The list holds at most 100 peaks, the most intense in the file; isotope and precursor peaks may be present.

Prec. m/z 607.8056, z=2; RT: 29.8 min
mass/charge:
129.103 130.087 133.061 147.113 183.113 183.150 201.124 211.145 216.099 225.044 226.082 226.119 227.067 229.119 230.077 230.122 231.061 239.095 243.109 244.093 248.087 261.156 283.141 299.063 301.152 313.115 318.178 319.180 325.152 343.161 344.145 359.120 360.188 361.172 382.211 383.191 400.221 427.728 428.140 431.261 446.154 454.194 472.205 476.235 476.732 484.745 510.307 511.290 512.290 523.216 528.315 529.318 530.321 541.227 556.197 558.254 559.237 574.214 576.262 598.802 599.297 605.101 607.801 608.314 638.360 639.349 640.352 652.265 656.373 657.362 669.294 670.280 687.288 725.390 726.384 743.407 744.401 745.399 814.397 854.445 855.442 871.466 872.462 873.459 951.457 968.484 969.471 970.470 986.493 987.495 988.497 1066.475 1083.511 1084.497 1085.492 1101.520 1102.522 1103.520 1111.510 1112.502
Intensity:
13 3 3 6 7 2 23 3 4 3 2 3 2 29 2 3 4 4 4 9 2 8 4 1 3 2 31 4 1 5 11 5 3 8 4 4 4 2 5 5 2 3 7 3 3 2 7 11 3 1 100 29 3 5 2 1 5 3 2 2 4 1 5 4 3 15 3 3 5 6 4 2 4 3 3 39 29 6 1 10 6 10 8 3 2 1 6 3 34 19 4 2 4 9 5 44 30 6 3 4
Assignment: IDN[Deamidated]QSQPLGNK, probability 0.90; alternatively IDNQ[Deamidated]SQPLGNK, probability 0.10
The peaks do not settle the modification site.
Mods: deamidation on N3
Molecular formula: C50H83N15O20
Calculated mass: 1213.5939 Da
Mass error: +2.3 ppm
Cleavages seen: 10 of 10
Protein match: Tropomodulin-1 (TMOD1, P28289)
Taxon: Homo sapiens
Neutral mass: 1213.597 Da
Residues whose order the peaks leave open: none
Annotation, assuming the first: 147.11 is y1 | 261.16 is y2 | 318.18 is y3 | 431.26 is y4 | 528.32 is y5 | 656.37 is y6 | 743.41 is y7 | 871.47 is y8 | 986.49 is y9 | 1101.52 is y10 | 229.12 is b2 | 344.15 is b3 | 472.21 is b4 | 559.24 is b5 | 129.10 is y1-H2O | 130.09 is y1-NH3 | 301.15 is y3-NH3 | 511.29 is y5-NH3 | 639.35 is y6-NH3 | 725.39 is y7-H2O | 726.38 is y7-NH3 | 854.45 is y8-NH3 | 427.73 is y8-NH3 2+ | 968.48 is y9-H2O | 969.47 is y9-NH3 | 484.75 is y9-H2O 2+ | 1083.51 is y10-H2O | 1084.50 is y10-NH3 | 454.19 is b4-H2O | 541.23 is b5-H2O | 201.12 is a2 | 598.80 is p-H2O 2+ | 599.30 is p-NH3 2+ | 607.80 is p 2+ | 183.15 is int PL-CO | 211.15 is int PL | 216.10 is int QS | 226.12 is int QP | 231.06 is int DN[Deamidated] | 244.09 is int N[Deamidated]Q | 359.12 is int DN[Deamidated]Q | 382.21 is int PLGN | 446.15 is int DN[Deamidated]QS | 230.12 is b2 isotope | 319.18 is y3 isotope | 512.29 is y5-NH3 isotope | 529.32 is y5 isotope | 530.32 is y5 2nd isotope | 640.35 is y6-NH3 isotope | 855.44 is y8-NH3 isotope | 872.46 is y8 isotope | 873.46 is y8 2nd isotope | 970.47 is y9-NH3 isotope | 987.50 is y9 isotope | 988.50 is y9 2nd isotope | 1085.49 is y10-NH3 isotope | 1102.52 is y10 isotope | 1103.52 is y10 2nd isotope

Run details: Origin (species): Homo sapiens. Digest: trypsin. Peptide fragmentation: HCD.